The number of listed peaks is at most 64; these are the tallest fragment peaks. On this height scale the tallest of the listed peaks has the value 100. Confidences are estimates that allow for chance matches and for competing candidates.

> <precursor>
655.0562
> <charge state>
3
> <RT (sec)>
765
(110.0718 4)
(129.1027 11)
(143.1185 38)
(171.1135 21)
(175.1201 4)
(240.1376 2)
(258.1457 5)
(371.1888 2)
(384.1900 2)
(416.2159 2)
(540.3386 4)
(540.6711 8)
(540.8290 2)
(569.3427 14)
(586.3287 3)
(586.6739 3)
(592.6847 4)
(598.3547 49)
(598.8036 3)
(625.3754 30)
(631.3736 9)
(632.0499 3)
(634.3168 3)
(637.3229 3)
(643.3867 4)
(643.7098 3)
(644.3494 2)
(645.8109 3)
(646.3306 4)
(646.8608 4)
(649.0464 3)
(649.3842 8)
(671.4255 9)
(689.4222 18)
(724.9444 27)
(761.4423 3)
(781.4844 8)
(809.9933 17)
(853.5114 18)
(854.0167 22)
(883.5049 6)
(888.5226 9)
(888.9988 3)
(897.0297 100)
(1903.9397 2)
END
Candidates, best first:
1. AVSSGLAKPLRPDLGTKPR - 99%
Modified residues: none; Formula: C86H151N27O25; Calculated monoisotopic mass: 1962.1374 Da; Mass error: +4.7 ppm; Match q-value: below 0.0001; Protein: 4Fe-4S ferredoxin-type, iron-sulphur binding domain protein (DEACI_2563, A0A8S0WGH5); Residues: 175-193; Measured neutral mass: 1962.147 Da
Peak annotations:
  897.03 y17^2
  598.35 y17^3
  143.12 a2
  625.38 y11^2
  724.94 y13^2
  854.02 y16^2 iso1
  171.11 b2
  853.51 y16^2
  689.42 y12^2
  809.99 y15^2
  569.34 y16^3
  631.37 y18^3
  671.43 y6
  888.52 y17-17^2
  781.48 y14^2
  649.38 p-17^3
  883.50 y8
  258.15 b3
  175.12 y1
  649.05 p-18^3
  586.33 b7
  540.83 b11^2
  384.19 b5-18
  240.14 b3-18

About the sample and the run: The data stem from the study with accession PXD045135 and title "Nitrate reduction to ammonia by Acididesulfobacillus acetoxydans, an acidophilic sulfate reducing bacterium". The origin of the sample is Acididesulfobacillus acetoxydans. Experimental condition: strain: DSM 29876; material: cells; medium: anoxic basal medium with glycerol and yeast extract; time: mid-exponential phase; treatment: nitrate as electron acceptor (20 mM nitrate). The proteins had been digested by trypsin. Instrument used: Orbitrap Exploris 480. Fragmentation used: HCD.